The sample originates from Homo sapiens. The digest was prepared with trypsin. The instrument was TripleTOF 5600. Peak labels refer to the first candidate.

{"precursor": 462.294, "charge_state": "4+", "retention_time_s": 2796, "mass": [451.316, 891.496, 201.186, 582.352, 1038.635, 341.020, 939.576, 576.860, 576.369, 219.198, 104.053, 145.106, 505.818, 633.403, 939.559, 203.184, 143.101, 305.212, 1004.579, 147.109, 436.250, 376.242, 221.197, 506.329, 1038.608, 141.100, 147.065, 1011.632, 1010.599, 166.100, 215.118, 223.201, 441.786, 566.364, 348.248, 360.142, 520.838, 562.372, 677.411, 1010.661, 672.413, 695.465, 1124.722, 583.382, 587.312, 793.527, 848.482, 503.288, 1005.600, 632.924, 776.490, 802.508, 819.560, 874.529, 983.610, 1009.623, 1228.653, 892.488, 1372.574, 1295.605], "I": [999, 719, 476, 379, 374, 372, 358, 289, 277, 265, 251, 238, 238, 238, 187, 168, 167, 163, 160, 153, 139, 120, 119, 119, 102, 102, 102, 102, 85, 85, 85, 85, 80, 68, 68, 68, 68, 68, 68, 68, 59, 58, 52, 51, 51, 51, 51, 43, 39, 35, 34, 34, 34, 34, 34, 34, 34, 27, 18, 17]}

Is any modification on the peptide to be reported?
Yes; an iTRAQ 8-plex tag on the N-terminus and an iTRAQ 8-plex tag on K12.

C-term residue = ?
Lysine, K.

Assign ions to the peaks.
m/z 451.316: y1 +K(+304.21)
m/z 582.352: y2 +M
m/z 672.413: b4
m/z 939.559: b7 +PIG
m/z 1038.635: b8 +V
m/z 576.369: b9(2+) +L
m/z 104.053: M immonium
m/z 305.212: intact tag

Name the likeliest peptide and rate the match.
{"(+304.21)-GRPGPIGVLLMK(+304.21)": "99%"}

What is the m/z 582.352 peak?
The signal at m/z 582.352 is annotated y2: the last 2 residues (MK), charge 1+.

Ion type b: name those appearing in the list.
b4, b7, b8 and b9.

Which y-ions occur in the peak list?
y1 and y2.

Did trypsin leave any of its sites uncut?
None.